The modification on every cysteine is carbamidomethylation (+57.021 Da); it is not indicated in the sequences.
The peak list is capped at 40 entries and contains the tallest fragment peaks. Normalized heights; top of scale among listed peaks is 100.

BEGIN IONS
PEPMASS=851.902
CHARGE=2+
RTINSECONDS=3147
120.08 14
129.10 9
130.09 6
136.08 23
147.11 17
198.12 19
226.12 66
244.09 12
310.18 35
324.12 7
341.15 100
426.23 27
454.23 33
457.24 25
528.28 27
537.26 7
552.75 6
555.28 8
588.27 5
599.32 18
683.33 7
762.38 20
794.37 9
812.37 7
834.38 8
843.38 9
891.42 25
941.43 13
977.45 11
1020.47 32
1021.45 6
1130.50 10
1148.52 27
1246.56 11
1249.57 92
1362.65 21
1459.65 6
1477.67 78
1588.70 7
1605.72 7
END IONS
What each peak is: 147.11 -> y1 +K, 310.18 -> y2 +Y, 457.24 -> y3 +F, 528.28 -> y4 +A, 599.32 -> y5 +A, 762.38 -> y6 +Y, 891.42 -> y7 +E, 1020.47 -> y8 +E, 1148.52 -> y9 +Q, 1249.57 -> y10 +T, 1362.65 -> y11 +I, 1477.67 -> y12 +D, 226.12 -> b2 +PQ, 341.15 -> b3 +D, 454.23 -> b4 +I, 555.28 -> b5 +T, 683.33 -> b6 +Q, 812.37 -> b7 +E, 941.43 -> b8 +E, 1246.56 -> b11 +YAA, 129.10 -> y1-H2O, 130.09 -> y1-NH3, 324.12 -> b3-NH3, 537.26 -> b5-H2O, 794.37 -> b7-H2O, 198.12 -> a2, 426.23 -> a4, 843.38 -> parent-NH3++, 244.09 -> int. QD, 136.08 -> imm. Y
Match: PQDITQEEYAAFYK
Chance of being right: 0.99
Modified residues: none
Calculated mass: 1701.7886 Da
Explained intensity: 91%
Bonds covered: 12 of 13
From protein: Histidine kinase/HSP90-like ATPase domain-containing protein (SMACR_04445, A0A8S8ZWW4)
Taxon: Sordaria macrospora
Neutral mass: 1701.789 Da
Stretches of unproven order: P1-Q2

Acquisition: The sample under study is from Sordaria macrospora. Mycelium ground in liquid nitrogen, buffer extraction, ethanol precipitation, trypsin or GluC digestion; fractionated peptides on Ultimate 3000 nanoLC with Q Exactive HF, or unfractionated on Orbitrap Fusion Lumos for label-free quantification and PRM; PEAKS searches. Sample conditions: strain: R19027 (wild type); genotype: wild type; genome: PRJNA391581; material: mycelium; time: 7 days; medium: BMM liquid medium; method: trypsin digestion, pH 8. Cleaved with trypsin.